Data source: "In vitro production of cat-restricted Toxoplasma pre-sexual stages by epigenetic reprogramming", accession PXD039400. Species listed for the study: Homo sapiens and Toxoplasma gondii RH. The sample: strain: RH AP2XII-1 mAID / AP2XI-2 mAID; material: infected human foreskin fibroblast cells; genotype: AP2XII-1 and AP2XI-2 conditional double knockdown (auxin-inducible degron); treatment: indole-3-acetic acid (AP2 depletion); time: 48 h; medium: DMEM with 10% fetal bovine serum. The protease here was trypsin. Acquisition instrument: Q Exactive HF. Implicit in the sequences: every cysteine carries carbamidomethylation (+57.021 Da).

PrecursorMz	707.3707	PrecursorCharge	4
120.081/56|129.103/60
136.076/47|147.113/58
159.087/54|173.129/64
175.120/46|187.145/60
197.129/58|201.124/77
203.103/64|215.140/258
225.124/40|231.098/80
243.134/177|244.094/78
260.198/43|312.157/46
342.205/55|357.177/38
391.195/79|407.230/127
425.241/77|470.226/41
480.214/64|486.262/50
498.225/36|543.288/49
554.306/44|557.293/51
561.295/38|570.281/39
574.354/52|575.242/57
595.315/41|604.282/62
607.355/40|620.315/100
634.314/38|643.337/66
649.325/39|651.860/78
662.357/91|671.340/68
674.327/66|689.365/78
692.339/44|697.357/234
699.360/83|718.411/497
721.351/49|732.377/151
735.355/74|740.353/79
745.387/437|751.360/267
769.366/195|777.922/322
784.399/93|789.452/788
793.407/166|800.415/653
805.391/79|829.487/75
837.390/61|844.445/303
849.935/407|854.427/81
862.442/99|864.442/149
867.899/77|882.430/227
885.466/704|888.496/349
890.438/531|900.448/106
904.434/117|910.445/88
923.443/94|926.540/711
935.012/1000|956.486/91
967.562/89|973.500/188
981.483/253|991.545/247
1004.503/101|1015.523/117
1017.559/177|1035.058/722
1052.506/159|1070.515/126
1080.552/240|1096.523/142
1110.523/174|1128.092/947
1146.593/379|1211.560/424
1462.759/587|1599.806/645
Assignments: 147.113 -> y1 +K | 260.198 -> y2 +L | 187.145 -> y3++ +L | 574.354 -> y5 +SN | 718.411 -> y7 +GS | 789.452 -> y8 +A | 1017.559 -> y10 +EV | 1146.593 -> y11 +E | 1462.759 -> y14 +GMK | 1599.806 -> y15 +H | 800.415 -> y15++ | 885.466 -> y17++ +AV | 991.545 -> y19++ +IV | 1035.058 -> y20++ +S | 1128.092 -> y22++ +GE | 243.134 -> b2 +EL | 342.205 -> b3 +V | 129.103 -> y1-H2O | 225.124 -> b2-H2O | 425.241 -> b4-H2O | 740.353 -> b7-H2O | 215.140 -> a2 | 173.129 -> int. VT-CO | 201.124 -> int. VT | 203.103 -> int. TE-CO | 231.098 -> int. TE | 357.177 -> int. EVAG
Top hit: ELVTEGESIVAVHGMKEEVAGSSNLLK - confident, 99%
Molecular formula: C121H204N32O43S | Theoretical neutral mass: 2825.4481 Da | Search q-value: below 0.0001 | From protein: Pyruvate kinase (BN1205_077720, A0A0F7UWM4) | Precursor neutral mass: 2825.454 Da | Stretches of unproven order: E1-L2, T4-E5, G6-E7, I9-V10, A11-V12, G14-K16, E18-V19, G21-S22, S23-N24